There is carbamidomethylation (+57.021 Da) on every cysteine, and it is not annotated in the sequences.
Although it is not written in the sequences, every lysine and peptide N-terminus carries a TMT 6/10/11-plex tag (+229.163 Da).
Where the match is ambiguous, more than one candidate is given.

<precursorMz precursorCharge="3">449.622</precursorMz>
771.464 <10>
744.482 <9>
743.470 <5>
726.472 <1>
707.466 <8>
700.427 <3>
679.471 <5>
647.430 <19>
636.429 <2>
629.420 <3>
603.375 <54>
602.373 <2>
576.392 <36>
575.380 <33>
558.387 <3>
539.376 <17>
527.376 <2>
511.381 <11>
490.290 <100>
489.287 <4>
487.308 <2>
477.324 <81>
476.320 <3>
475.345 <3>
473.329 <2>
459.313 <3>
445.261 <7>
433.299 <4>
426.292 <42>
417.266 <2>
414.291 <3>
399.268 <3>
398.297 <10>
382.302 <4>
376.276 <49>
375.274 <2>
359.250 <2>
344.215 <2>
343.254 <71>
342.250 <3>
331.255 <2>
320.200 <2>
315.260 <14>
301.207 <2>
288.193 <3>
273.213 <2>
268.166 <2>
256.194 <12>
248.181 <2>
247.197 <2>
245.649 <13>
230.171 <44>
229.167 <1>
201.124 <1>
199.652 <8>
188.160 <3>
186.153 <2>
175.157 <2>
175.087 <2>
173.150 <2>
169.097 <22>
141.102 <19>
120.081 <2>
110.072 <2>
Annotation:
ion	m/z
y1 +K	376.276
y2 +T	477.324
y3 +V	576.392
y4 +A	647.430
y5 +P	744.482
b1 +L	343.254
b2 +M(+15.99)	490.290
b3 +I	603.375
b4 +P	700.427
b5 +A	771.464
y1-17	359.250
y2-18	459.313
y3-18	558.387
y4-18	629.420
y5-18	726.472
b2-64	426.292
b3-64	539.376
b4-64	636.429
b5-64	707.466
a1	315.260
a3	575.380
a5	743.470
int PA-28	141.102
int PA	169.097
int VT	201.124
int PAV	268.166
tag ion	230.171
Likeliest peptide: LM(+15.99)IPAVTK (0.99)
Modifications: oxidation on M2
Calculated monoisotopic mass: 1345.8409 Da
Explained intensity: 83%
Cleavages seen: 7 of 7
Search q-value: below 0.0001
Source protein: Titin (Ttn, A2ASS6)
Neutral mass: 1345.844 Da
Order not shown by the fragments: none

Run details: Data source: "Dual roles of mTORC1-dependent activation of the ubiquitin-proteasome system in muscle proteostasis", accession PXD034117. Sample from Mus musculus. The sample: material: skeletal muscle. Protease used: trypsin. Data acquired on Q Exactive HF.